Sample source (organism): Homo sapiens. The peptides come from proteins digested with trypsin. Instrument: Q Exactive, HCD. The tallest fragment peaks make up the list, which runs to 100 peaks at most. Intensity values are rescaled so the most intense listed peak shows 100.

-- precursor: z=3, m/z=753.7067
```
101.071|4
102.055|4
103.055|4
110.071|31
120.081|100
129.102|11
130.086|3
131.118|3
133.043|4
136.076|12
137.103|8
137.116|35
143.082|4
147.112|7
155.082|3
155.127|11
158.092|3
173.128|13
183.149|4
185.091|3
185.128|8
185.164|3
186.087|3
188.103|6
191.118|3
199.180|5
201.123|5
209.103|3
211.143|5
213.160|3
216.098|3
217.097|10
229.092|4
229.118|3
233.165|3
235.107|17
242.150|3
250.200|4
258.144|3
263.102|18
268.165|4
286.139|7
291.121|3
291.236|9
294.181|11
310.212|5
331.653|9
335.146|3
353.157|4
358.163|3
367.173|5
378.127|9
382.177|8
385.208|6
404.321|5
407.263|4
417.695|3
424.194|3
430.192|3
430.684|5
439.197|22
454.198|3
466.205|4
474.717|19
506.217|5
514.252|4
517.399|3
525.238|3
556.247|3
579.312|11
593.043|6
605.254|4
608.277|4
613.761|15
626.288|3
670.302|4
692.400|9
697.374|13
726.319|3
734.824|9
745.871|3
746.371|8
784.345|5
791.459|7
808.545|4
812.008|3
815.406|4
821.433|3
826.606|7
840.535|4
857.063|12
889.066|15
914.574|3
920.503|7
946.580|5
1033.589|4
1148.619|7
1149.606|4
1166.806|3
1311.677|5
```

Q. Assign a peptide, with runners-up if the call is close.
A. NTHATTHNAYDLEVID(+57.02)IFK
Chance of being right: 90%

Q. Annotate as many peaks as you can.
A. 102.055 (immonium E) | 110.071 (immonium H) | 120.081 (immonium F) | 129.102 (y1-H2O) | 130.086 (y1-NH3) | 136.076 (immonium Y) | 147.112 (y1) | 158.092 (int. NA-CO) | 185.164 (int. VI-CO) | 186.087 (int. NA) | 188.103 (a2) | 201.123 (int. DL-CO) | 209.103 (int. HA) | 213.160 (int. VI) | 216.098 (b2) | 229.118 (int. DL) | 235.107 (int. AY) | 258.144 (int. ID(+57.02)-CO) | 286.139 (int. ID(+57.02)) | 294.181 (y2) | 335.146 (b3-H2O) | 353.157 (b3) | 358.163 (int. DLE) | 382.177 (b7²⁺) | 385.208 (int. VID(+57.02)) | 407.263 (y3) | 424.194 (b4) | 430.192 (b8-H2O²⁺) | 430.684 (b8-NH3²⁺) | 439.197 (b8²⁺) | 466.205 (b9-NH3²⁺) | 474.717 (b9²⁺) | 514.252 (int. EVID(+57.02)) | 525.238 (b5) | 556.247 (b10²⁺) | 579.312 (y4) | 605.254 (b11-NH3²⁺) | 608.277 (b6-H2O) | 613.761 (b11²⁺) | 626.288 (b6) | 670.302 (b12²⁺) | 692.400 (y5) | 734.824 (b13²⁺) | 791.459 (y6) | 920.503 (y7) | 1033.589 (y8) | 1148.619 (y9) | 1311.677 (y10)

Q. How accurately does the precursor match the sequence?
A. Using the theoretical m/z of 753.7062, one obtains an error of +0.7 ppm.

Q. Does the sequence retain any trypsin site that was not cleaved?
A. It has none.

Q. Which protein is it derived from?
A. Poly [ADP-ribose] polymerase 1 (PARP1, P09874), residues 820 to 838.